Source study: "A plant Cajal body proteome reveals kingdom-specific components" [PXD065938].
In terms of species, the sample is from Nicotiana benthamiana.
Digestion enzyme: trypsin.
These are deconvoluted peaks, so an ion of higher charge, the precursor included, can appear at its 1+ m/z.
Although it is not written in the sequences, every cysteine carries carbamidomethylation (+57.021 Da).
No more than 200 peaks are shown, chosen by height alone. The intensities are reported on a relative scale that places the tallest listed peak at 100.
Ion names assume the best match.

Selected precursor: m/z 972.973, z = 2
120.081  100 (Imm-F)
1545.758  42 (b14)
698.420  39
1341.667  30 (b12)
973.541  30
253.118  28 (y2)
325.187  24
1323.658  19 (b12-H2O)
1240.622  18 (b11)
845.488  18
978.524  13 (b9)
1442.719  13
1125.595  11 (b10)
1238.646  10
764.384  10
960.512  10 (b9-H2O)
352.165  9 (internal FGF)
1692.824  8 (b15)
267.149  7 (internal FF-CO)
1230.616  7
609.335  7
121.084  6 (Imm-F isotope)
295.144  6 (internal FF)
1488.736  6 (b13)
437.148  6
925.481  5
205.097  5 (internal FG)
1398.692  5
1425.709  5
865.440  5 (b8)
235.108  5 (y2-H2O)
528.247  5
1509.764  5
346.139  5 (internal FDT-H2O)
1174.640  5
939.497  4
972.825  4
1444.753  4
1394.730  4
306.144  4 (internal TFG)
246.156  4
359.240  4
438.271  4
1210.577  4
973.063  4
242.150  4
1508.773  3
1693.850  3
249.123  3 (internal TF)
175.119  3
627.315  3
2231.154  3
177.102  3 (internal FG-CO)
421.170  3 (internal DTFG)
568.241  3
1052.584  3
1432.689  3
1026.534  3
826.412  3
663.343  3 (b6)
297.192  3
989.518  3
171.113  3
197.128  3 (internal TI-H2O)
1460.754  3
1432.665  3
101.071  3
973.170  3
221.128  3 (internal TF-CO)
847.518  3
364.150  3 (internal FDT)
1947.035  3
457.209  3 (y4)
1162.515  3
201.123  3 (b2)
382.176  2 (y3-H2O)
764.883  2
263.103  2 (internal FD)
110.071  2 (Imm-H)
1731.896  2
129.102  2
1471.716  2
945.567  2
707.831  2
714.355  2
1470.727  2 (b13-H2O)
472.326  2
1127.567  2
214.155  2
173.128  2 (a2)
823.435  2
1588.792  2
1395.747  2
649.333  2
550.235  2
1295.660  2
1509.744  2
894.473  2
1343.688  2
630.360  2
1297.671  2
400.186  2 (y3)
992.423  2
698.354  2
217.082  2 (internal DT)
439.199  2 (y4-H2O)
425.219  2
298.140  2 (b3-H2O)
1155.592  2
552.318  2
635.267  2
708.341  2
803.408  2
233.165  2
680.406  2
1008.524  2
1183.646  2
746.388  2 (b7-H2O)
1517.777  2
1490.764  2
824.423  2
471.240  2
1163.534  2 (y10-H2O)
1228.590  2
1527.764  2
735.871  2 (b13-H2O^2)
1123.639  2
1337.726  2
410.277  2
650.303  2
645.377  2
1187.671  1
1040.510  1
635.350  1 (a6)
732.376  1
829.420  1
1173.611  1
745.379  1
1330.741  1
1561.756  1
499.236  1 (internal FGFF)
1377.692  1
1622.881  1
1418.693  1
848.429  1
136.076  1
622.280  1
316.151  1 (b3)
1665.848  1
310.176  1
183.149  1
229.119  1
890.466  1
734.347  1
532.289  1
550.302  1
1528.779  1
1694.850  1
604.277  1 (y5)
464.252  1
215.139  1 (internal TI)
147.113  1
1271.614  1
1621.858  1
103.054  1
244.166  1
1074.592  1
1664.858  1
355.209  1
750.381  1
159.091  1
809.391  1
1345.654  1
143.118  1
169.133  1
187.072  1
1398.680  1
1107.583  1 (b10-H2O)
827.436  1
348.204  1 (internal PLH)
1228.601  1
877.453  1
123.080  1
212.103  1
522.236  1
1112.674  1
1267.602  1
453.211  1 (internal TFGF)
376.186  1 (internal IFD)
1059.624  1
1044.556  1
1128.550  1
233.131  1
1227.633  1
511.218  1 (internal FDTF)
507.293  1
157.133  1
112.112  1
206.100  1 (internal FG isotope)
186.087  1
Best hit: LSDPLHTTIFDTFGFFS
Confidence in the match: near certain, 99%
Mods: none; Molecular formula: C93H129N19O27; Theoretical neutral mass: 1943.9305 Da; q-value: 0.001; Peptide ends: one end was not made by the enzyme; Stretches of unproven order: L1-S2, P4-H6, F16-S17